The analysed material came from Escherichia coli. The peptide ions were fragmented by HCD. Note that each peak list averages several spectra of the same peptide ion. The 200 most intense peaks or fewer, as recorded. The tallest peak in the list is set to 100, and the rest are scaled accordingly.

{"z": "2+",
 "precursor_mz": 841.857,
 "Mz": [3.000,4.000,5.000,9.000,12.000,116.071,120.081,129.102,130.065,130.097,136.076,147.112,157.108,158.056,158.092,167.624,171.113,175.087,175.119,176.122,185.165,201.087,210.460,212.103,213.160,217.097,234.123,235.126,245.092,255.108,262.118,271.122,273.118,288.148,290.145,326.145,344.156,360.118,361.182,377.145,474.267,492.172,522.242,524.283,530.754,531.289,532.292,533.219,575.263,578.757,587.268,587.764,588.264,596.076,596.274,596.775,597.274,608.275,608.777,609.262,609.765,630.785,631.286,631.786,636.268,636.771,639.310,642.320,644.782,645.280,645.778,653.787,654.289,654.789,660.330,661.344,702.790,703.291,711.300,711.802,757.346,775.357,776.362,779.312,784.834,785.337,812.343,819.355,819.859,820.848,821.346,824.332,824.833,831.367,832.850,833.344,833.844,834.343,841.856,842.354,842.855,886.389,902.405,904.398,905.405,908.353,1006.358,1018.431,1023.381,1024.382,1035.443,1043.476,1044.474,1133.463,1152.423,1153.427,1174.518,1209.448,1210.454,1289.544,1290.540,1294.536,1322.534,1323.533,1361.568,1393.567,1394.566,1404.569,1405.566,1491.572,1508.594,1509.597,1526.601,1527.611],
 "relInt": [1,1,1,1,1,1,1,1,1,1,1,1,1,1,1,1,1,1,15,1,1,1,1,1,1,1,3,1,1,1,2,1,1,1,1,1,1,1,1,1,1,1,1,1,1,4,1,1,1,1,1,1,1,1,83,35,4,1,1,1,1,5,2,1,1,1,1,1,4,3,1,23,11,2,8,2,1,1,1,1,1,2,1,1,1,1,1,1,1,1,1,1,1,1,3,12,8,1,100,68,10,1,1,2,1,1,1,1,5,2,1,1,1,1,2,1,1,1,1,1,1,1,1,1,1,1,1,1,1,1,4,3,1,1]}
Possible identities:
  NFDN(+0.98)MREDEGLADR	0.99
Modifications: deamidation on N4
Formula: C67H103N21O28S
Share of listed intensity explained: 94%
Protein: Alkyl hydroperoxide reductase C (ahpC, P0AE08)
Species: Escherichia coli
Explained peaks:
120.081: immonium F
157.108: y1-18
158.092: y1-17
171.113: GL internal
175.119: y1
176.122: y1 isotope
234.123: a2
235.126: a2 isotope
245.092: b2-17
262.118: b2
273.118: y2-17
288.148: MR internal
290.145: y2
344.156: y3-17
360.118: b3-17
361.182: y3
377.145: b3
474.267: y4
492.172: b4
522.242: y9-17^2
530.754: y9^2
531.289: y5
532.292: y5 isotope
587.268: y10-18^2
587.764: y10-17^2
588.264: y10-17^2 isotope
596.274: y10^2
596.775: y10^2 isotope
597.274: y10^2 2nd isotope
642.320: y6-18
644.782: y11-18^2
645.280: y11-18^2 isotope
645.778: y11-18^2 2nd isotope
653.787: y11^2
654.289: y11^2 isotope
654.789: y11^2 2nd isotope
660.330: y6
661.344: y6 isotope
702.790: y12-17^2
703.291: y12-17^2 isotope
711.300: y12^2
711.802: y12^2 isotope
757.346: y7-18
775.357: y7
776.362: y7 isotope
779.312: b6
784.834: y13^2
785.337: y13^2 isotope
832.850: parent-18^2
833.344: parent-17^2
833.844: parent-17^2 isotope
834.343: parent-17^2 2nd isotope
841.856: parent^2
842.354: parent^2 isotope
842.855: parent^2 2nd isotope
886.389: y8-18
904.398: y8
905.405: y8 isotope
908.353: b7
1006.358: b8-17
1023.381: b8
1024.382: b8 isotope
1043.476: y9-17
1044.474: y9-17 isotope
1152.423: b9
1153.427: b9 isotope
1174.518: y10-17
1209.448: b10
1210.454: b10 isotope
1289.544: y11-17
1290.540: y11-17 isotope
1294.536: a11
1322.534: b11
1323.533: b11 isotope
1393.567: b12
1394.566: b12 isotope
1404.569: y12-17
1405.566: y12-17 isotope
1491.572: b13-17
1508.594: b13
1509.597: b13 isotope